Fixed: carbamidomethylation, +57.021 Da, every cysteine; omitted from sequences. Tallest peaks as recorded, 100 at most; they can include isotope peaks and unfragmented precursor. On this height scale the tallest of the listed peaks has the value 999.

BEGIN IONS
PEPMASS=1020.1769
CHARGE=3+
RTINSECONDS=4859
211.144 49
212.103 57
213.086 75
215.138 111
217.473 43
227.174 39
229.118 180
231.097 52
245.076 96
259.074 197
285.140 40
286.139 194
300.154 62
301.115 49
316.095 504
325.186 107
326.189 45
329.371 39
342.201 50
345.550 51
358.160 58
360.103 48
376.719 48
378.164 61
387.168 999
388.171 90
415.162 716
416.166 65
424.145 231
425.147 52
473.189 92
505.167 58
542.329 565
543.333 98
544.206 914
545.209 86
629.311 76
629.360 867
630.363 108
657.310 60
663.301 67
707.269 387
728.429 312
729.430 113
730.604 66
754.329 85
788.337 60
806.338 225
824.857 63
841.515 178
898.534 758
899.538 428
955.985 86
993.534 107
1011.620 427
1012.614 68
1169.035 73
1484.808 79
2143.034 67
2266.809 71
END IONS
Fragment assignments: y5 542.329 | y6 +S 629.360 | y7 +V 728.429 | y8 +L 841.515 | y9 +G 898.534 | y10 +I 1011.620 | b2 +(pyro)-QM(ox) 259.074 | b3 +G 316.095 | b4 +V 415.162 | b5 +E 544.206 | b6 +Y 707.269 | b7 +V 806.338 | a4 387.168 | int PN 212.103 | int II 227.174 | int VE 229.118 | int DE 245.076 | int GVE 286.139 | int IEG 300.154 | int PNL 325.186 | int DII 342.201 | int DIE 358.160 | int DED 360.103 | int YVD 378.164 | int IDED 473.189 | int PNL M+1 326.189 | a4 M+1 388.171 | b4 M+1 416.166 | y5 M+1 543.333 | b5 M+1 545.209 | y6 M+1 630.363 | y7 M+1 729.430 | y9 M+1 899.538
Interpretation: (pyro)-QM(ox)GVEYVDIEGIEIDEDIIGLVSPNLAK
Posterior probability: 0.90
Error: -0.5 ppm
Share of listed intensity explained: 83%
Bond coverage: 12 of 27
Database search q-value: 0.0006
From protein: Type II secretion system protein E (Cthe_1107, A3DEG0)
Stretches of unproven order: Q1-M2, D8-I18, P24-K28

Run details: Recorded for this sample: organism: SEM1b microbial consortium (Ruminiclostridium thermocellum, Coprothermobacter proteolyticus, Methanothermobacter thermautotrophicus and others); material: cells from culture; medium: spruce cellulose medium; time: 18 h. The proteins had been digested by trypsin. Acquisition details: instrument Q Exactive, fragmentation HCD.